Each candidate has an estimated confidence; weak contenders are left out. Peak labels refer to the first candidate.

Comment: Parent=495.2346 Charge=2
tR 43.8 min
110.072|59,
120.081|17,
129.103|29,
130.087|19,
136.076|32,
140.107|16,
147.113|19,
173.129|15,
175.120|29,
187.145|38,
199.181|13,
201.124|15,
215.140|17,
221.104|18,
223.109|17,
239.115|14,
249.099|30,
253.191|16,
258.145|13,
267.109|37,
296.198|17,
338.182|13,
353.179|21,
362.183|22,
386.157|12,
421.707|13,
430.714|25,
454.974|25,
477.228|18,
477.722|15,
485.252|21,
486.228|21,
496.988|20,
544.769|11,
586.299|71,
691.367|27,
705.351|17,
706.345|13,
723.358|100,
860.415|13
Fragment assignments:
m/z 175.120: y1 +R
m/z 338.182: y2 +Y
m/z 485.252: y3 +F
m/z 586.299: y4 +T
m/z 723.358: y5 +H
m/z 362.183: y5^2
m/z 860.415: y6 +H
m/z 430.714: y6^2
m/z 267.109: b2 +[Acetyl]-SH
m/z 705.351: y5-18
m/z 353.179: y5-18^2
m/z 421.707: y6-18^2
m/z 249.099: b2-18
m/z 386.157: b3-18
m/z 239.115: a2
m/z 486.228: precursor-18^2
m/z 110.072: immonium H
m/z 120.081: immonium F
m/z 136.076: immonium Y
Putative peptide: [Acetyl]-SHHTFYR
Conf.: 99%
Modifications: acetylation on the N-terminus
Monoisotopic mass: 988.4515 Da
Precursor mass error: +3.2 ppm
Share of listed intensity explained: 59%
Backbone bonds with an ion: 6 of 6

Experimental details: Source species: Homo sapiens. Dissociation method: HCD.